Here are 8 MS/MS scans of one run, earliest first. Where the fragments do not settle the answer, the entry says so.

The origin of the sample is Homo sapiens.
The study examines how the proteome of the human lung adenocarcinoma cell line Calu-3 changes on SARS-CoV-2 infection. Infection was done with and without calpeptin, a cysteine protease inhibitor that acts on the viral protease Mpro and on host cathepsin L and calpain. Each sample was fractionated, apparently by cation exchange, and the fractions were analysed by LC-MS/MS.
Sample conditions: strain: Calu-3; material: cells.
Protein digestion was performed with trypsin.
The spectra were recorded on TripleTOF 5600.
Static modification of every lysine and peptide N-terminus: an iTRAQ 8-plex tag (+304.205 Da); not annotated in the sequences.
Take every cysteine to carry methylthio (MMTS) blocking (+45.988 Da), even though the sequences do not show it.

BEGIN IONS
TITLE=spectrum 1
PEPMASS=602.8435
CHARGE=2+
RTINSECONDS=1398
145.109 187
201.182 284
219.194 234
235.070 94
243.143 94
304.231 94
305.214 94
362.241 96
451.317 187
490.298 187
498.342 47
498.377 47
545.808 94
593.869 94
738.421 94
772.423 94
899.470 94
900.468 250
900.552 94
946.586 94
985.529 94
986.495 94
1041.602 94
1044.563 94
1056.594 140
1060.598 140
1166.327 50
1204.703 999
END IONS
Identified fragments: no assignments
Assignment: unidentified

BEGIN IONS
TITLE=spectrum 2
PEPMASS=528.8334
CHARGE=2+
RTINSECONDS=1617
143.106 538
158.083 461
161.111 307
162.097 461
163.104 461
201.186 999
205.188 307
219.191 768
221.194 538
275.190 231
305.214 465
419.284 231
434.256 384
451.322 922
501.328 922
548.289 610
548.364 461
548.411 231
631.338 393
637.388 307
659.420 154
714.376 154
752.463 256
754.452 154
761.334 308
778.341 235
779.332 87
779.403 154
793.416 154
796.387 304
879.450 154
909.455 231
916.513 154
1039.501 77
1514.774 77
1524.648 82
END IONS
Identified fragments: no assignments
Assignment: no peptide assigned

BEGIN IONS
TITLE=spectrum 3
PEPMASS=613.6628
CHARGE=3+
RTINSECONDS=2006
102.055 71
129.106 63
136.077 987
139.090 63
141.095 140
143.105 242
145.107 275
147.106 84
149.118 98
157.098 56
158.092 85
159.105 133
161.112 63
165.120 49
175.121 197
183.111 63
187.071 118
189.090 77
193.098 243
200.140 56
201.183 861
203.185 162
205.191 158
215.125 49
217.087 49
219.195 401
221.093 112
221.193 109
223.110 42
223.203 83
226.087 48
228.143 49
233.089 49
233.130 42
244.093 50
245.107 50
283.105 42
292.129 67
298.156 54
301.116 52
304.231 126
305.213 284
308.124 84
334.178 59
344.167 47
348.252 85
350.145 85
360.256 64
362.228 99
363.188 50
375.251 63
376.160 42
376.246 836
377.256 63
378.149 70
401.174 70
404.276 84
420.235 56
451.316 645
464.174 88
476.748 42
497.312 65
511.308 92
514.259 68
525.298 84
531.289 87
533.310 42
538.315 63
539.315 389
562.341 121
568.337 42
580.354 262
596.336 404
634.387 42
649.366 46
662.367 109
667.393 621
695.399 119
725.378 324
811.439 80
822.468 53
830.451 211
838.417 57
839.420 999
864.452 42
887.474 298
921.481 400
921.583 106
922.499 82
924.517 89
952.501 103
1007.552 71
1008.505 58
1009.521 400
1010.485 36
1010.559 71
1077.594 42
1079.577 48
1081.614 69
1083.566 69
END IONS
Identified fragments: 102.055 = E immonium, 136.077 = Y immonium, 187.071 = int(GE), 193.098 = int(YG-CO), 221.093 = int(YG), 244.093 = int(EN), 305.213 = whole tag, 308.124 = int(GYS), 348.252 = a1, 376.246 = b1, 451.316 = y1, 464.174 = int(YGEN), 539.315 = b2, 562.341 = y2-H2O, 568.337 = a3, 580.354 = y2, 596.336 = b3, 667.393 = y3, 725.378 = b4, 830.451 = y4, 839.420 = b5, 887.474 = y5, 952.501 = b6, 1009.521 = b7
Assignment: AYGENIGYSEK, probability 99%
Theoretical neutral mass: 1837.9672 Da
Mass error: -0.3 ppm
From protein: Sodium/potassium-transporting ATPase subunit beta-1 (ATP1B1, P05026)
Protein's organism: Homo sapiens

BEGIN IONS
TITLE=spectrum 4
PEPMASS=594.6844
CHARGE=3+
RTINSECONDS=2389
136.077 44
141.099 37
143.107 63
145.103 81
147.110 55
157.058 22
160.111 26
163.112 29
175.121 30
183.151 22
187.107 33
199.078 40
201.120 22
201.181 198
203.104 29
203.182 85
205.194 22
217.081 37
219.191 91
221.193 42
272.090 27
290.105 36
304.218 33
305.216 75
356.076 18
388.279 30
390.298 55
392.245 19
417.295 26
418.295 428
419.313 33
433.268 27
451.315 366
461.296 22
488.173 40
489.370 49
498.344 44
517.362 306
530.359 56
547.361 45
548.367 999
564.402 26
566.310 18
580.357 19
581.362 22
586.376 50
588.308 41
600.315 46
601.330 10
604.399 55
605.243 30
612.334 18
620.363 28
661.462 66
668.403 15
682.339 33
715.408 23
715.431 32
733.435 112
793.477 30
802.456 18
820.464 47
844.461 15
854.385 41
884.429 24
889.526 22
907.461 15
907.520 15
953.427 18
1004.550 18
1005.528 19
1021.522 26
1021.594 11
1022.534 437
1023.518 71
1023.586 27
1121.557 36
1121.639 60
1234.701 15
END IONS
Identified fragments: 187.107 = int(VS), 217.081 = int(SE), 390.298 = a1, 418.295 = b1, 451.315 = y1, 489.370 = a2, 517.362 = b2, 530.359 = y2-H2O, 548.367 = y2, 586.376 = b3-H2O, 604.399 = b3, 661.462 = y3, 715.431 = b4-H2O, 733.435 = b4, 802.456 = b5-H2O, 820.464 = b5, 907.520 = b6, 1022.534 = b7, 1234.701 = b9
Assignment: LVSESSDVLPK, probability 99%
Theoretical neutral mass: 1781.0396 Da
Mass error: -4.6 ppm
From protein: Keratin, type II cytoskeletal 8 (KRT8, P05787)
Protein's organism: Homo sapiens

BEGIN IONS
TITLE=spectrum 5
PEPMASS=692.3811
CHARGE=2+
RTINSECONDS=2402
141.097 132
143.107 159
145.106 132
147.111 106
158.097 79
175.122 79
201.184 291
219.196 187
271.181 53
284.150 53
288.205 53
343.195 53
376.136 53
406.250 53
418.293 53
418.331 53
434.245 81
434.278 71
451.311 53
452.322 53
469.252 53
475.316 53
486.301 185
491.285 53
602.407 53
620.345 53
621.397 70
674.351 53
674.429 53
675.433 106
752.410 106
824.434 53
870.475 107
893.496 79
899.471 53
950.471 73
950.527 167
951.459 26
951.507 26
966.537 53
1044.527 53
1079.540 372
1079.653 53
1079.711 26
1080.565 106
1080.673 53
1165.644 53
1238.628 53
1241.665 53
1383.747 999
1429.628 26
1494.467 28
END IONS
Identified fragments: 158.097 = y1-NH3, 175.122 = y1, 271.181 = y2-NH3, 288.205 = y2, 486.301 = y4, 491.285 = b2, 893.496 = y7, 950.527 = y8
Assignment: EGPFYPTLR, probability 80%

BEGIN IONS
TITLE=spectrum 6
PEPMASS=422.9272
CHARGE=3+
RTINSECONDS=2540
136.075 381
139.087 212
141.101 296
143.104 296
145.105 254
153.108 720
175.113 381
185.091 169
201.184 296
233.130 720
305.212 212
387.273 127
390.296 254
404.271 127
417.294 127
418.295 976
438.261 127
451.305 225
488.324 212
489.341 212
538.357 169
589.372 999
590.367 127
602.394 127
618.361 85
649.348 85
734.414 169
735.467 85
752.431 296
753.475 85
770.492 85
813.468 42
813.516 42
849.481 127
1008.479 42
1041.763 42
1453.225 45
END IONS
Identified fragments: 136.075 = Y immonium, 305.212 = whole tag, 387.273 = y3, 390.296 = a1, 418.295 = b1, 488.324 = y4, 589.372 = y5, 734.414 = y6-H2O, 752.431 = y6, 849.481 = y7
Assignment: IPYTTVLR, probability 85%
Theoretical neutral mass: 1265.7650 Da
Mass error: -4.1 ppm
From protein: FACT complex subunit SSRP1 (SSRP1, Q08945)
Protein's organism: Homo sapiens

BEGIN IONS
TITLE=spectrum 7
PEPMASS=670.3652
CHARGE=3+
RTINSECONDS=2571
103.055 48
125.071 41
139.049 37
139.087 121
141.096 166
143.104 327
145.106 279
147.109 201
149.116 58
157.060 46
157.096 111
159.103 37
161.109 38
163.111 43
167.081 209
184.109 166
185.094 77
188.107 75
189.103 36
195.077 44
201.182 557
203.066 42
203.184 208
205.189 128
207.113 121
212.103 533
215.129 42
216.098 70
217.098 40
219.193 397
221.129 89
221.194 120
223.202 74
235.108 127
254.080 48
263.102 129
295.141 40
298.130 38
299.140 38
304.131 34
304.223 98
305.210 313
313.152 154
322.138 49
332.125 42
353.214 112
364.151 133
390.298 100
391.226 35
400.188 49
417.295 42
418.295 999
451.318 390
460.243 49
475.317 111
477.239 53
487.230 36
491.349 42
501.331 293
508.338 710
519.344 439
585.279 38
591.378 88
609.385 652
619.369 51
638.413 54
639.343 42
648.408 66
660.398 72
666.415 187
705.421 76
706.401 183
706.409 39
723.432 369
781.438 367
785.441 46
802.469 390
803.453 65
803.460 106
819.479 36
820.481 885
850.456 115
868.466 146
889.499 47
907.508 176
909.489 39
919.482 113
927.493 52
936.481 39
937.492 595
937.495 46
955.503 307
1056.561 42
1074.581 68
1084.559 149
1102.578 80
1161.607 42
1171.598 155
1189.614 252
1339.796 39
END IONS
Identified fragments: 184.109 = int(PN-CO), 203.066 = int(DS), 207.113 = int(SF-CO), 212.103 = int(PN), 216.098 = int(NT), 217.098 = int(SF-H2O), 235.108 = int(SF), 263.102 = int(FD), 295.141 = int(PNT-H2O), 304.131 = int(SSF-H2O), 305.210 = whole tag, 313.152 = int(PNT), 322.138 = int(SSF), 353.214 = y4-H2O 2+, 364.151 = int(TFD), 390.298 = a1, 418.295 = b1, 451.318 = y1, 491.349 = a2, 501.331 = b2-H2O, 508.338 = y2, 519.344 = b2, 591.378 = y3-H2O, 609.385 = y3, 638.413 = a3, 648.408 = b3-H2O, 666.415 = b3, 705.421 = y4-H2O, 706.401 = y4-NH3, 723.432 = y4, 781.438 = b4, 802.469 = y5-H2O, 803.453 = y5-NH3, 820.481 = y5, 850.456 = b5-H2O, 868.466 = b5, 889.499 = y6-H2O, 907.508 = y6, 937.492 = b6-H2O, 955.503 = b6, 1074.581 = a7, 1084.559 = b7-H2O, 1102.578 = b7, 1161.607 = a8, 1171.598 = b8-H2O, 1189.614 = b8
Assignment: LTFDSSFSPNTGK, probability 99%
Theoretical neutral mass: 2008.0727 Da
Mass error: +0.5 ppm
From protein: Non-selective voltage-gated ion channel VDAC1 (VDAC1, P21796)
Protein's organism: Homo sapiens

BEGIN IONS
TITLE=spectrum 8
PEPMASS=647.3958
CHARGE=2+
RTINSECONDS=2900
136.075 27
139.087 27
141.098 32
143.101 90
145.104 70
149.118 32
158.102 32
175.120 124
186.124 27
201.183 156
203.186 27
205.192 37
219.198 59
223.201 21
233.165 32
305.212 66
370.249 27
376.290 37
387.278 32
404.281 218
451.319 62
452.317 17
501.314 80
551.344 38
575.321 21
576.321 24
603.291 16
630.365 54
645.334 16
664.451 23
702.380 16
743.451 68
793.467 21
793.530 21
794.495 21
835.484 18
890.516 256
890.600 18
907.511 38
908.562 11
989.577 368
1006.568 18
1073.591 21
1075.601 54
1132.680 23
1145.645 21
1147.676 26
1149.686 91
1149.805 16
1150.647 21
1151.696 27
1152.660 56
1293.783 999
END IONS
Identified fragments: 175.120 = y1, 305.212 = whole tag, 370.249 = y3-NH3, 376.290 = a1, 387.278 = y3, 404.281 = b1, 501.314 = y4, 551.344 = b2, 630.365 = y5, 743.451 = y6, 793.467 = b4, 890.516 = y7, 907.511 = b5, 989.577 = b6-NH3, 1006.568 = b6, 1293.783 = p
Assignment: VFLENVIR, probability 99%
Theoretical neutral mass: 1292.7759 Da
Mass error: +0.9 ppm
From protein: Histone H4 (H4C1, P62805)
Protein's organism: Homo sapiens